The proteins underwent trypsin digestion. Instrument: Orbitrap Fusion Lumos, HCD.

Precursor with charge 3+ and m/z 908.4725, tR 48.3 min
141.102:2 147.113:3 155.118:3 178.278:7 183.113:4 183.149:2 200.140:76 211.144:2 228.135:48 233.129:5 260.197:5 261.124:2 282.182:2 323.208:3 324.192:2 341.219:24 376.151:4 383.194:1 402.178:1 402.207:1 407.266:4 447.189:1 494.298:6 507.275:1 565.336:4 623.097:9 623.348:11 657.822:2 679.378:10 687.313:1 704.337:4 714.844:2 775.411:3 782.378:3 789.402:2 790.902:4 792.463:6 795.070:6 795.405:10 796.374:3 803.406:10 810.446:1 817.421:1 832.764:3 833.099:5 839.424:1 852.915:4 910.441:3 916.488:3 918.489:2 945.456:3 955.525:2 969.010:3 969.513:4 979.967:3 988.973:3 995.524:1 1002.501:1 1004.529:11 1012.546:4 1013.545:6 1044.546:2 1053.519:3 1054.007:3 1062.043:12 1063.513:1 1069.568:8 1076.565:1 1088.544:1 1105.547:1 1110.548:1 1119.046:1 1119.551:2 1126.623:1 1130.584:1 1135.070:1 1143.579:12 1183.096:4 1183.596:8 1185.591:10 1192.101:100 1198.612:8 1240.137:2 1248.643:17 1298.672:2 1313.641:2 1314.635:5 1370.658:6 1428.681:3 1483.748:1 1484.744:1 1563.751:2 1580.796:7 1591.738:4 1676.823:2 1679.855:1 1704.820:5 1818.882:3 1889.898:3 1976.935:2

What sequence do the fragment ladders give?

The neutral mass is 2722.396 Da for the 3+ precursor at m/z 908.4725.

y ions read from the C-terminal end; the starting point is water plus a proton (19.018):
y1 147.113: +128.095 = K
y2 260.197: +113.084 = L/I
y3 407.266: +147.069 = F
y4 494.298: +87.032 = S
y5 565.336: +71.038 = A
y6 679.378: +114.042 = N
y7 792.463: +113.085 = L/I
y8 955.525: +163.062 = Y
y9 1012.546: +57.021 = G
y10 1069.568: +57.022 = G
y11 1198.612: +129.044 = E
y12 1313.641: +115.029 = D
y13 1370.658: +57.017 = G
y14 1483.748: +113.090 = L/I
y15 1580.796: +97.048 = P
y16 1679.855: +99.059 = V
How far from the last y ion to MH+? 1043.55 = a gap, not read here

Here is the b series, read from the N-terminus and starting from a proton (1.007):
b2 228.135: +227.128 = a gap (could be A + R, or L/I + N, or Q + V, in either order)
b3 341.219: +113.084 = L/I
b 1044.546: +703.327 = a gap, not read here

Result: <gap 227.128>L<gap 703.327>VPLGDEGGYLNASFLK, incomplete where a mass is shown. Read L as L or I.

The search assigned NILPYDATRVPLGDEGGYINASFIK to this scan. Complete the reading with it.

227.128: NI, 227.127 by calculation
703.327: PYDATR, 703.329 by calculation
The whole peptide comes to 2722.397 Da, against 2722.396 measured.

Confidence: very strong, 99%
Ion assignments: y1 at 147.113 | internal LP-CO at 183.149 | a2 at 200.140 | internal LP at 211.144 | b2 at 228.135 | internal PY-CO at 233.129 | y2 at 260.197 | internal PY at 261.124 | b3-H2O at 323.208 | b3-NH3 at 324.192 | b3 at 341.219 | internal PYD at 376.151 | internal PLGD at 383.194 | y3 at 407.266 | internal PYDA at 447.189 | y4 at 494.298 | y5 at 565.336 | y6 at 679.378 | internal PYDATR at 704.337 | y15²⁺ at 790.902 | y7 at 792.463 | y22³⁺ at 795.070 | y22³⁺ 13C at 795.405 | y23³⁺ at 832.764 | y23³⁺ 13C at 833.099 | y17²⁺ at 918.489 | y8 at 955.525 | y18²⁺ at 969.010 | y18²⁺ 13C at 969.513 | y9-NH3 at 995.524 | y19²⁺ at 1004.529 | y9 at 1012.546 | b9 at 1044.546 | y20²⁺ at 1062.043 | y10 at 1069.568 | y21-NH3²⁺ at 1135.070 | y21²⁺ at 1143.579 | y22-H2O²⁺ at 1183.096 | y22-NH3²⁺ at 1183.596 | y22²⁺ at 1192.101 | y11 at 1198.612 | y23-NH3²⁺ at 1240.137 | y23²⁺ at 1248.643 | y12 at 1313.641 | y13 at 1370.658 | y14 at 1483.748 | y14 13C at 1484.744 | y15 at 1580.796 | y16 at 1679.855